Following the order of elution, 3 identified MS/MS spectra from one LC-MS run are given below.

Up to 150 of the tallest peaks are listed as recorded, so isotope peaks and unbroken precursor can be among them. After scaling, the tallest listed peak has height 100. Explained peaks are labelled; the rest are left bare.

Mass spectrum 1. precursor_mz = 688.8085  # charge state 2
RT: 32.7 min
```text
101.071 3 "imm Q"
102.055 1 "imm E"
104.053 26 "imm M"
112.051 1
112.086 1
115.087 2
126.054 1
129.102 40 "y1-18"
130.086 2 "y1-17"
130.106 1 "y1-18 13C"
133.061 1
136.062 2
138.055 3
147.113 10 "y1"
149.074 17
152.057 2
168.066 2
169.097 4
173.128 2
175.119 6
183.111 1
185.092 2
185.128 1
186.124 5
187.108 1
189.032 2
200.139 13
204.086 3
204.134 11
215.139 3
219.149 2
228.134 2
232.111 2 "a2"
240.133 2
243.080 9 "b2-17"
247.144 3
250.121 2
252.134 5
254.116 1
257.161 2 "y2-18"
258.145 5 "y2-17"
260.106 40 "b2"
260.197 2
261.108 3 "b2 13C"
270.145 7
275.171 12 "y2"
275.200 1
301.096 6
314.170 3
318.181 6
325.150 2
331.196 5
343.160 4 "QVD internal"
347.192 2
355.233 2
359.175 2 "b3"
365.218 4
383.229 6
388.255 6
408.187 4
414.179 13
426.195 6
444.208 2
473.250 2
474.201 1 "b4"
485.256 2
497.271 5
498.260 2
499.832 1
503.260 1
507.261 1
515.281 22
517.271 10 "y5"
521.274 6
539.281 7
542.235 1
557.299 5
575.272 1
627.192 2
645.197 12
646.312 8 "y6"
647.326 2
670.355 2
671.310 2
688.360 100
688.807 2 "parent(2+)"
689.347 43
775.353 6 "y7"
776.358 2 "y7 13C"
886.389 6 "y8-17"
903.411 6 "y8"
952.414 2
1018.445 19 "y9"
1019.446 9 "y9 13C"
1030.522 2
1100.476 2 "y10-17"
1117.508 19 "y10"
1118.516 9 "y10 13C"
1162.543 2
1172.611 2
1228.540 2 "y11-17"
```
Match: MQVDQEEGGQQK
P(correct): 99%
Chemical formula: C54H89N17O23S; Calculated mass: 1375.6038 Da; Measured neutral mass: 1375.602 Da

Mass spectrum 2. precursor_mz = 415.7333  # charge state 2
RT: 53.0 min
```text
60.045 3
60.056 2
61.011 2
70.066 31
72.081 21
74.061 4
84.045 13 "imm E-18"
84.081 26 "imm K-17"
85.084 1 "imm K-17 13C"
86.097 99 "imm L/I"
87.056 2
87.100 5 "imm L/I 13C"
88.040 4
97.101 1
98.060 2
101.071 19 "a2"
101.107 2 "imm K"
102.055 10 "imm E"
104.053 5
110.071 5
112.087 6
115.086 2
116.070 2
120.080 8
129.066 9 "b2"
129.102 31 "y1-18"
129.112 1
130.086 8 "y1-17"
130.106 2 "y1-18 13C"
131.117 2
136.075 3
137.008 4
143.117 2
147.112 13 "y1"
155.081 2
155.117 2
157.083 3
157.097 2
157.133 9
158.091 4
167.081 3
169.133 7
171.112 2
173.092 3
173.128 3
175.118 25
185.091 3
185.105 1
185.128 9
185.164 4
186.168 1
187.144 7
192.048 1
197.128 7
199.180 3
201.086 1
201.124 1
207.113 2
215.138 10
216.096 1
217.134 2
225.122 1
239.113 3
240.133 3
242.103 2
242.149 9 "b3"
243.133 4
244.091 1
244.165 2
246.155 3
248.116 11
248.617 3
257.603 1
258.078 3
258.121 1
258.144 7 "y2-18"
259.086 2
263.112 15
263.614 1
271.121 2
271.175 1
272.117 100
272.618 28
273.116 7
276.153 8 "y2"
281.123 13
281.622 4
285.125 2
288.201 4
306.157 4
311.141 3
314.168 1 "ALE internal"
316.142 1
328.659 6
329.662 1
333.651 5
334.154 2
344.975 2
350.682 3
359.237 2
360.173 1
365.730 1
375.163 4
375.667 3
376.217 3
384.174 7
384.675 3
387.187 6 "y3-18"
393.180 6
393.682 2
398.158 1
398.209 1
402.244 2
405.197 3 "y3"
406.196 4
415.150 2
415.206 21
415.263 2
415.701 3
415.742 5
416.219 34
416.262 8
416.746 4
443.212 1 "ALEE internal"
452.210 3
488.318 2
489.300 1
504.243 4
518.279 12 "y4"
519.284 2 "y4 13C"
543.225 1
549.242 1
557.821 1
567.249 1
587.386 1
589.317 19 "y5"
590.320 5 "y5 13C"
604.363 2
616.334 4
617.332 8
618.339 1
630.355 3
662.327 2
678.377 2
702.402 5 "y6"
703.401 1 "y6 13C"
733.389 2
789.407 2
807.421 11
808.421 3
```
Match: GALALEEK
P(correct): 95%
Chemical formula: C36H63N9O13; Calculated mass: 829.4545 Da; Measured neutral mass: 829.452 Da

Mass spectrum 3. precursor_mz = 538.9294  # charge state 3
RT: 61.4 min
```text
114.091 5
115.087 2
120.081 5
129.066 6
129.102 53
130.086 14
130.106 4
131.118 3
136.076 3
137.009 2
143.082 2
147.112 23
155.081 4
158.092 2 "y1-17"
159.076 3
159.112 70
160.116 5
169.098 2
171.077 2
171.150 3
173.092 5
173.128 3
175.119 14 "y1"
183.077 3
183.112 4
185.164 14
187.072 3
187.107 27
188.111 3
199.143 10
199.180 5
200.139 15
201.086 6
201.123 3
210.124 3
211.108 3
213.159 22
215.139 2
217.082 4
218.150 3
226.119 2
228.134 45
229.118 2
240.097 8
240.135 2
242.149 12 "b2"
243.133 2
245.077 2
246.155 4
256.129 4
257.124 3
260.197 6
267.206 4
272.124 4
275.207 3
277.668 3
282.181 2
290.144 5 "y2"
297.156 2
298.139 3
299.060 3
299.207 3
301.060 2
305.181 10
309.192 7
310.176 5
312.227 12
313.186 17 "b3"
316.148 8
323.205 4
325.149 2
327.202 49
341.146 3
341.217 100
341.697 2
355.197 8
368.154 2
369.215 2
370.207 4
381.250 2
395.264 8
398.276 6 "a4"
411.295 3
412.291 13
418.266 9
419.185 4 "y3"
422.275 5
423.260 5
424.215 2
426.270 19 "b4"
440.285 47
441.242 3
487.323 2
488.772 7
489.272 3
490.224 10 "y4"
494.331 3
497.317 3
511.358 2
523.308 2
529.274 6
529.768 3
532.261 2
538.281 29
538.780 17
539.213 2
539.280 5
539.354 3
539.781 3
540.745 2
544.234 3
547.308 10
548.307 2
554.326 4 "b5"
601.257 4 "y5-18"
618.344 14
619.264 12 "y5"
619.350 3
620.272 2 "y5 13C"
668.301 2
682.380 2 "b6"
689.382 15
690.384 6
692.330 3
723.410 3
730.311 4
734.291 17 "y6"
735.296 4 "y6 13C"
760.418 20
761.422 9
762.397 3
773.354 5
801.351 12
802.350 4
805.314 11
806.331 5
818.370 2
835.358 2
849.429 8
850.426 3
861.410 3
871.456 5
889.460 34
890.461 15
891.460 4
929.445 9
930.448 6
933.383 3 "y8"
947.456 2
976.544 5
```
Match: IQALQQQADEAEDR
P(correct): 90%
Chemical formula: C65H107N21O27; Calculated mass: 1613.7645 Da; Measured neutral mass: 1613.766 Da
Likely also present: SVEAAAELSAK/2 at m/z 538.28, with 147.112 is y1, 187.107 is b2, 218.150 is y2, 305.181 is y3, 316.148 is b3, 418.266 is y4, 547.308 is y5, 618.344 is y6, 689.382 is y7, 760.418 is y8, 889.460 is y9

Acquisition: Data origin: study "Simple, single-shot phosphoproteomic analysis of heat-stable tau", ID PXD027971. The study covers Macaca mulatta and Rattus norvegicus. Digested with trypsin. The spectra were recorded on Q Exactive.